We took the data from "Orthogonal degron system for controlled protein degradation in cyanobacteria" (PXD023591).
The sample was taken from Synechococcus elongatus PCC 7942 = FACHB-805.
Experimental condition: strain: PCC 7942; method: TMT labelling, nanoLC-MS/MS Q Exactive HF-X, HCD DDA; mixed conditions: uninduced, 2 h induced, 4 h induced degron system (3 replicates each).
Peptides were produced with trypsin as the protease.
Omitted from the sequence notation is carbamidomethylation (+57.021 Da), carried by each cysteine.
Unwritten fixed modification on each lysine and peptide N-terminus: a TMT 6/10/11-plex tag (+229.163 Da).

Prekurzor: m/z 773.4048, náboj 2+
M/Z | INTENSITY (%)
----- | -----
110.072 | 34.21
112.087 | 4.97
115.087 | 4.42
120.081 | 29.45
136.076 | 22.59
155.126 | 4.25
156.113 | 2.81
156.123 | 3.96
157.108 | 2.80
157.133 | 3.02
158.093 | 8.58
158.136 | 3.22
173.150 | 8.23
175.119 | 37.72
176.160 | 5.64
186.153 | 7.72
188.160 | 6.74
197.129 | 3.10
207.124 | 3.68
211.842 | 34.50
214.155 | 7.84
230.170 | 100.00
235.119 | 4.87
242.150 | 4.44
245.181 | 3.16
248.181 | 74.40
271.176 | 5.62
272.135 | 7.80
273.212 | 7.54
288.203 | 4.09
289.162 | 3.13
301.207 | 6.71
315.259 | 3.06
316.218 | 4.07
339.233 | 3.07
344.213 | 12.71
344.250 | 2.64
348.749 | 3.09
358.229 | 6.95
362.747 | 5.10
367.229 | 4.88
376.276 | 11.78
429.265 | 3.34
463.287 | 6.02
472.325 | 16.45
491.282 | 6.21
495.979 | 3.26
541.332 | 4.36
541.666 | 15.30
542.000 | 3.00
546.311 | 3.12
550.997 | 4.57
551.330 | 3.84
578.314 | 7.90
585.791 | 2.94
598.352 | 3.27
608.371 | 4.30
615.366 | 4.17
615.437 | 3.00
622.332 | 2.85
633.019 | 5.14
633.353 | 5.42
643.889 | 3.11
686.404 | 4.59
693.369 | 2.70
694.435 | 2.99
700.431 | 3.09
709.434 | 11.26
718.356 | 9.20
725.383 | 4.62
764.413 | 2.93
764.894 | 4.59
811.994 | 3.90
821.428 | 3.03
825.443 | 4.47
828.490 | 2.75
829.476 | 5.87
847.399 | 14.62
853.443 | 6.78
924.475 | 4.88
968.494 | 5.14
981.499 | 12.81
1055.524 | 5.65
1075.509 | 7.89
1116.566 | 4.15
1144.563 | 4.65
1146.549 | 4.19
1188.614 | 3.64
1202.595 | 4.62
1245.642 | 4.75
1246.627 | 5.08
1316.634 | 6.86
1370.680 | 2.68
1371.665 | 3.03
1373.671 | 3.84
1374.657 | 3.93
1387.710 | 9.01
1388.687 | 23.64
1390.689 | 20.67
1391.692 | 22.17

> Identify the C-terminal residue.
It is arginine (R).

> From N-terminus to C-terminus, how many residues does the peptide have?
It contains 11 residues.

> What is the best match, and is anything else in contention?
NFSFQAGYINR (confidence 0.99)

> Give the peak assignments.
y1 175.119, y2 289.162, y5 622.332, y6 693.369, y7 821.428, y8 968.494, y9 1055.524, y10 1202.595, b1 344.213, b2 491.282, b3 578.314, b4 725.383, b5 853.443, b6 924.475, b7 981.499, b8 1144.563, y1-H2O 157.108, y1-NH3 158.093, y2-NH3 272.135, a1 316.218, a2 463.287, a5 825.443, a8 1116.566, prec-NH3^2 764.894, imm R-NH3 112.087, imm F 120.081, imm Y 136.076, intact tag 230.170

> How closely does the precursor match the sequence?
The theoretical m/z is 773.4042, which gives an error of +0.8 ppm.

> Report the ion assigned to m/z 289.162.
m/z 289.162 represents y2, namely the last 2 residues (NR), charge 1+.